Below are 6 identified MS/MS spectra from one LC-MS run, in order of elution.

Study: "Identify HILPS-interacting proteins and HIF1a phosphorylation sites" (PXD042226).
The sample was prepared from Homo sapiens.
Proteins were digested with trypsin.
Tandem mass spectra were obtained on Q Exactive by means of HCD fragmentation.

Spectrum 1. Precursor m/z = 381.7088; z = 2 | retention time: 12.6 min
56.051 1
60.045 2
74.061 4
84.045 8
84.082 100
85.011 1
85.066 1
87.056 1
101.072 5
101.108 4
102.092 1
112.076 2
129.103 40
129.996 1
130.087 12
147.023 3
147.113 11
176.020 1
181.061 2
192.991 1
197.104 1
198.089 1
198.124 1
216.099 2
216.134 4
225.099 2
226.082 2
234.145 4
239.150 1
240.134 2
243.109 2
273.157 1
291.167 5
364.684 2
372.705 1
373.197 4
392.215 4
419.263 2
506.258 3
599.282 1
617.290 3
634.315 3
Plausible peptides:
  KQNTGSK (99%)
Error: -0.2 ppm | Bonds covered: 6 of 6
Fragment ions:
56.051 1 none
60.045 2 immonium S
74.061 4 immonium T
84.045 8 immonium Q-NH3
84.082 100 immonium K-NH3
85.011 1 none
85.066 1 none
87.056 1 immonium N
101.072 5 immonium Q
101.108 4 a1
102.092 1 none
112.076 2 none
129.103 40 y1-H2O
129.996 1 none
130.087 12 y1-NH3
147.023 3 none
147.113 11 y1
176.020 1 none
181.061 2 none
192.991 1 none
197.104 1 none
198.089 1 none
198.124 1 none
216.099 2 none
216.134 4 y2-H2O
225.099 2 none
226.082 2 none
234.145 4 y2
239.150 1 b2-H2O
240.134 2 b2-NH3
243.109 2 none
273.157 1 y3-H2O
291.167 5 y3
364.684 2 none
372.705 1 precursor-H2O^2
373.197 4 precursor-NH3^2
392.215 4 y4
419.263 2 none
506.258 3 y5
599.282 1 b6-NH3
617.290 3 y6-NH3
634.315 3 y6

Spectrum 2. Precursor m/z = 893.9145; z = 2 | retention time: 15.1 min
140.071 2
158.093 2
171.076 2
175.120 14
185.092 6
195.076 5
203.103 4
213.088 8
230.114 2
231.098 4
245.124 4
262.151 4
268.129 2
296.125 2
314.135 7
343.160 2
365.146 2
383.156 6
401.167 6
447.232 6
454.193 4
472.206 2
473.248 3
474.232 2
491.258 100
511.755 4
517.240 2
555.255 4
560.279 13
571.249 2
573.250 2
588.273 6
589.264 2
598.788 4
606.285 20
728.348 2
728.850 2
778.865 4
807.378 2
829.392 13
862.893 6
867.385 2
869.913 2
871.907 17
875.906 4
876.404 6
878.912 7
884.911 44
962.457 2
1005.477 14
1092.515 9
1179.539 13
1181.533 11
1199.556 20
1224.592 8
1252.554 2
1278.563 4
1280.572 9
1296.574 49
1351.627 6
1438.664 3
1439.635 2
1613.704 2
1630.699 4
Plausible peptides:
  ETTSATSSPYRDTQSR (99%)
Error: +0.8 ppm | Bonds covered: 9 of 15
Fragment ions:
140.071 2 none
158.093 2 y1-NH3
171.076 2 none
175.120 14 y1
185.092 6 int. SP
195.076 5 none
203.103 4 a2
213.088 8 b2-H2O
230.114 2 int. TQ
231.098 4 b2
245.124 4 y2-NH3
262.151 4 y2
268.129 2 none
296.125 2 none
314.135 7 b3-H2O
343.160 2 none
365.146 2 none
383.156 6 none
401.167 6 b4-H2O
447.232 6 none
454.193 4 none
472.206 2 b5-H2O
473.248 3 y4-H2O
474.232 2 y4-NH3
491.258 100 y4
511.755 4 y8^2
517.240 2 none
555.255 4 none
560.279 13 none
571.249 2 none
573.250 2 b6-H2O
588.273 6 y5-H2O
589.264 2 y5-NH3
598.788 4 y10^2
606.285 20 y5
728.348 2 y13^2
728.850 2 y13^2 M+1
778.865 4 y14^2
807.378 2 none
829.392 13 y15^2
862.893 6 none
867.385 2 none
869.913 2 none
871.907 17 none
875.906 4 none
876.404 6 none
878.912 7 none
884.911 44 precursor-H2O^2
962.457 2 none
1005.477 14 y8-NH3
1092.515 9 y9-NH3
1179.539 13 y10-NH3
1181.533 11 b11
1199.556 20 none
1224.592 8 none
1252.554 2 none
1278.563 4 b12-H2O
1280.572 9 none
1296.574 49 b12
1351.627 6 y12-NH3
1438.664 3 y13-NH3
1439.635 2 none
1613.704 2 none
1630.699 4 none

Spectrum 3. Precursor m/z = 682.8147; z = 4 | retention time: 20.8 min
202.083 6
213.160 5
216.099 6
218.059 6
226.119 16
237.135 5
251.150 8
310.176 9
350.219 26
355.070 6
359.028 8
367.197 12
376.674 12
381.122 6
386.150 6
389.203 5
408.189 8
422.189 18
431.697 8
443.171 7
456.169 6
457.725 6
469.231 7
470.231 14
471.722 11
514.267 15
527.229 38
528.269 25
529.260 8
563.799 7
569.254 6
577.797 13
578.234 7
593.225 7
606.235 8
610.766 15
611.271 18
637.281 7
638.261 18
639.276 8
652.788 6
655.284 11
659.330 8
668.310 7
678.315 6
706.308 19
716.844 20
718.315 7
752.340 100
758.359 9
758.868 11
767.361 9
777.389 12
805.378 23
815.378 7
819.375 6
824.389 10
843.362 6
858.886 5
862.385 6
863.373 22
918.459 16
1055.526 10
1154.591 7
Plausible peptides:
  VLHC[+57.0215]TGHIHVYDTNSNQPQC[+57.0215]GYK (99%)
Error: +0.5 ppm | Bonds covered: 15 of 22
Fragment ions:
202.083 6 int. NS
213.160 5 b2
216.099 6 int. TN
218.059 6 int. C[+57.0215]G
226.119 16 int. QP
237.135 5 int. HV
251.150 8 int. LH
310.176 9 y2
350.219 26 b3
355.070 6 none
359.028 8 none
367.197 12 y3
376.674 12 y6^2
381.122 6 int. C[+57.0215]GY
386.150 6 int. PQC[+57.0215]
389.203 5 none
408.189 8 none
422.189 18 none
431.697 8 none
443.171 7 int. PQC[+57.0215]G
456.169 6 int. HC[+57.0215]TG
457.725 6 none
469.231 7 none
470.231 14 none
471.722 11 none
514.267 15 none
527.229 38 y4
528.269 25 b9^2
529.260 8 none
563.799 7 none
569.254 6 none
577.797 13 b10^2
578.234 7 none
593.225 7 none
606.235 8 int. PQC[+57.0215]GY
610.766 15 none
611.271 18 none
637.281 7 none
638.261 18 y5-NH3
639.276 8 none
652.788 6 none
655.284 11 y5
659.330 8 b11^2
668.310 7 none
678.315 6 precursor-H2O^4
706.308 19 none
716.844 20 b12^2
718.315 7 none
752.340 100 y6
758.359 9 b13-H2O^2
758.868 11 none
767.361 9 b13^2
777.389 12 none
805.378 23 b7
815.378 7 b14-H2O^2
819.375 6 none
824.389 10 b14^2
843.362 6 none
858.886 5 none
862.385 6 none
863.373 22 y7-NH3
918.459 16 b8
1055.526 10 b9
1154.591 7 b10

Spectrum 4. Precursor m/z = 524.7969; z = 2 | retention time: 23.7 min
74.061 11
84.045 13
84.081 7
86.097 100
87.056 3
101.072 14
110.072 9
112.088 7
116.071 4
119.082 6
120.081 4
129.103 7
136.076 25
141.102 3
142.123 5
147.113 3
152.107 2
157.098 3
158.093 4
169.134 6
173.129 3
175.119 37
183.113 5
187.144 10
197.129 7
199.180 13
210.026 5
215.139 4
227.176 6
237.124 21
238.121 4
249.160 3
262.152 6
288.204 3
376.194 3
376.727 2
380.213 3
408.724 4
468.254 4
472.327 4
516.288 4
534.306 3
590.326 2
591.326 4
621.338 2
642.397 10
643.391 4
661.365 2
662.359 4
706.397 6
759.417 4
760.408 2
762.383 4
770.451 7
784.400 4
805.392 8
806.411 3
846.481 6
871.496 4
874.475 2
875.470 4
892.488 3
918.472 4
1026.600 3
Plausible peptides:
  LTQSM[+15.9949]AIIR (99%)
Error: +4.4 ppm | Bonds covered: 6 of 8
Fragment ions:
74.061 11 immonium T
84.045 13 immonium Q-NH3
84.081 7 none
86.097 100 immonium L/I
87.056 3 none
101.072 14 immonium Q
110.072 9 none
112.088 7 immonium R-NH3
116.071 4 none
119.082 6 none
120.081 4 none
129.103 7 none
136.076 25 none
141.102 3 none
142.123 5 none
147.113 3 none
152.107 2 none
157.098 3 none
158.093 4 y1-NH3
169.134 6 none
173.129 3 none
175.119 37 y1
183.113 5 none
187.144 10 a2
197.129 7 b2-H2O
199.180 13 none
210.026 5 none
215.139 4 b2
227.176 6 none
237.124 21 none
238.121 4 none
249.160 3 none
262.152 6 none
288.204 3 y2
376.194 3 none
376.727 2 none
380.213 3 none
408.724 4 y7-H2O^2
468.254 4 y8^2
472.327 4 y4
516.288 4 precursor-NH3^2
534.306 3 none
590.326 2 none
591.326 4 none
621.338 2 none
642.397 10 y6-CH4SO
643.391 4 none
661.365 2 none
662.359 4 none
706.397 6 y6
759.417 4 none
760.408 2 none
762.383 4 none
770.451 7 y7-CH4SO
784.400 4 none
805.392 8 none
806.411 3 none
846.481 6 a8
871.496 4 none
874.475 2 b8
875.470 4 none
892.488 3 none
918.472 4 y8-NH3
1026.600 3 none

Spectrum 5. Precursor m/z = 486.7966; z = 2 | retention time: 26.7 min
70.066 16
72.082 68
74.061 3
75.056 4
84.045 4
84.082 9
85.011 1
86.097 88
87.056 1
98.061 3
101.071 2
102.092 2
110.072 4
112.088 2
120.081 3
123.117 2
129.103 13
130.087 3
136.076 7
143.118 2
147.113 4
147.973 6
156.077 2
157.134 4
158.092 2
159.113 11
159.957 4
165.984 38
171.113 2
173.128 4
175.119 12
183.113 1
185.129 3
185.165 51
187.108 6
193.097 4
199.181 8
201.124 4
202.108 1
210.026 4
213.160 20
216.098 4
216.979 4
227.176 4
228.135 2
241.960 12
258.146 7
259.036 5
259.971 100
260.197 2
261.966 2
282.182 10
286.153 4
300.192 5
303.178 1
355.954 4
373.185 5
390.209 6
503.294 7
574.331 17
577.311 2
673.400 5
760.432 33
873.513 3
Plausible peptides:
  VISGIAREK (99%)
Error: +2.3 ppm | Bonds covered: 5 of 8
Fragment ions:
70.066 16 none
72.082 68 immonium V
74.061 3 none
75.056 4 none
84.045 4 immonium E-H2O
84.082 9 immonium K-NH3
85.011 1 none
86.097 88 immonium L/I
87.056 1 none
98.061 3 none
101.071 2 none
102.092 2 none
110.072 4 none
112.088 2 immonium R-NH3
120.081 3 none
123.117 2 none
129.103 13 y1-H2O
130.087 3 y1-NH3
136.076 7 none
143.118 2 int. GI-CO
147.113 4 y1
147.973 6 none
156.077 2 none
157.134 4 int. IA-CO
158.092 2 none
159.113 11 none
159.957 4 none
165.984 38 none
171.113 2 int. GI
173.128 4 int. IS-CO
175.119 12 none
183.113 1 int. IS-H2O
185.129 3 int. IA
185.165 51 a2
187.108 6 none
193.097 4 none
199.181 8 none
201.124 4 int. IS
202.108 1 none
210.026 4 none
213.160 20 b2
216.098 4 none
216.979 4 none
227.176 4 none
228.135 2 none
241.960 12 none
258.146 7 y2-H2O
259.036 5 none
259.971 100 none
260.197 2 none
261.966 2 none
282.182 10 b3-H2O
286.153 4 int. RE
300.192 5 b3
303.178 1 none
355.954 4 none
373.185 5 none
390.209 6 none
503.294 7 y4
574.331 17 none
577.311 2 none
673.400 5 y6
760.432 33 y7
873.513 3 y8

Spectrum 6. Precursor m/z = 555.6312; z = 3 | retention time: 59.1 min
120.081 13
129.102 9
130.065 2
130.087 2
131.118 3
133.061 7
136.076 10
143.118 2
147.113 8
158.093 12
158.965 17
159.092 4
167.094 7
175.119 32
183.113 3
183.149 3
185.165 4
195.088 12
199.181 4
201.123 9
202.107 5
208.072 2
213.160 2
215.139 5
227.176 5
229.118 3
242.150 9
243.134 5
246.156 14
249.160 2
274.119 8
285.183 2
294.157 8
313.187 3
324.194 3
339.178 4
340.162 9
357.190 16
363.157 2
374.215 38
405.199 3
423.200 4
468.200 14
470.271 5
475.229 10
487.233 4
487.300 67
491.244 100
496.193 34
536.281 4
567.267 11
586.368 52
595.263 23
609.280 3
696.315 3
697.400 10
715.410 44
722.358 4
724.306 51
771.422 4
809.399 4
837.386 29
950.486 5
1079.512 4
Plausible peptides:
  DWGHVELLEVLQAR (99%)
Error: +2.1 ppm | Bonds covered: 10 of 13
Fragment ions:
120.081 13 none
129.102 9 none
130.065 2 none
130.087 2 none
131.118 3 none
133.061 7 none
136.076 10 none
143.118 2 none
147.113 8 none
158.093 12 y1-NH3
158.965 17 none
159.092 4 immonium W
167.094 7 int. GH-CO
175.119 32 y1
183.113 3 none
183.149 3 none
185.165 4 int. VL-CO
195.088 12 int. GH
199.181 4 int. LL-CO
201.123 9 int. VE-CO
202.107 5 none
208.072 2 none
213.160 2 int. VL
215.139 5 int. EL-CO
227.176 5 int. LL
229.118 3 int. VE
242.150 9 int. LQ
243.134 5 int. EL
246.156 14 y2
249.160 2 none
274.119 8 a2
285.183 2 none
294.157 8 int. GHV
313.187 3 int. LQA
324.194 3 none
339.178 4 none
340.162 9 none
357.190 16 y3-NH3
363.157 2 none
374.215 38 y3
405.199 3 none
423.200 4 int. GHVE
468.200 14 a4
470.271 5 y4-NH3
475.229 10 none
487.233 4 none
487.300 67 y4
491.244 100 none
496.193 34 b4
536.281 4 none
567.267 11 a5
586.368 52 y5
595.263 23 b5
609.280 3 none
696.315 3 a6
697.400 10 y6-H2O
715.410 44 y6
722.358 4 none
724.306 51 b6
771.422 4 none
809.399 4 a7
837.386 29 b7
950.486 5 none
1079.512 4 b9